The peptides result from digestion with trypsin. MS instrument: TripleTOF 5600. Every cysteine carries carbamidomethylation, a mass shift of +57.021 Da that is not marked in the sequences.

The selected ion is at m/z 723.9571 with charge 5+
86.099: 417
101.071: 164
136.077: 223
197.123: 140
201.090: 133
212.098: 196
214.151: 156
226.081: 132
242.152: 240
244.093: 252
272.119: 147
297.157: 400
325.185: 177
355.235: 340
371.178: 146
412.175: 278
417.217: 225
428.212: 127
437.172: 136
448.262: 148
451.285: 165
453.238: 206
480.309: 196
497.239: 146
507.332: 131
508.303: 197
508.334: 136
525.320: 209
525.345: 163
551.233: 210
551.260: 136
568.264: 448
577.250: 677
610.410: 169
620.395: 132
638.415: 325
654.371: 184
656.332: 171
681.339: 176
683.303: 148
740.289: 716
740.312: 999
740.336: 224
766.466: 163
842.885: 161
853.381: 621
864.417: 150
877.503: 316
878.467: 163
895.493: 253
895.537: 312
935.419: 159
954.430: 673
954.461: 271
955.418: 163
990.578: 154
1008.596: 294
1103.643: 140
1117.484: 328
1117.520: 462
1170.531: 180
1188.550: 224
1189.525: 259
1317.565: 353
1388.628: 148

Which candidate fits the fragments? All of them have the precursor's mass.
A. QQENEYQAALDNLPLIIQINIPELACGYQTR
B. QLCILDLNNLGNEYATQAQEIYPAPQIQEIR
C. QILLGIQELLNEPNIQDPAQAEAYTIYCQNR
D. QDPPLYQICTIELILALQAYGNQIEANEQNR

Candidate C.

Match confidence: secure, 99%
Ion assignments: 86.099 immonium L/I, 101.071 a1, 136.077 immonium Y, 214.151 a2, 226.081 int. NE-H2O, 242.152 b2, 244.093 int. NE, 297.157 int. PAQ, 325.185 int. PNI, 355.235 b3, 417.217 y3, 428.212 int. GIQE, 451.285 b4-NH3, 497.239 int. PAQAE, 507.332 b5-H2O, 508.303 b5-NH3, 525.345 b5, 577.250 y4, 638.415 b6, 740.312 y5, 842.885 y14++, 877.503 b8-H2O, 895.537 b8, 954.461 y7, 955.418 y16-H2O++, 1008.596 b9, 1117.520 y8, 1170.531 y9-H2O, 1188.550 y9, 1317.565 y10, 1388.628 y11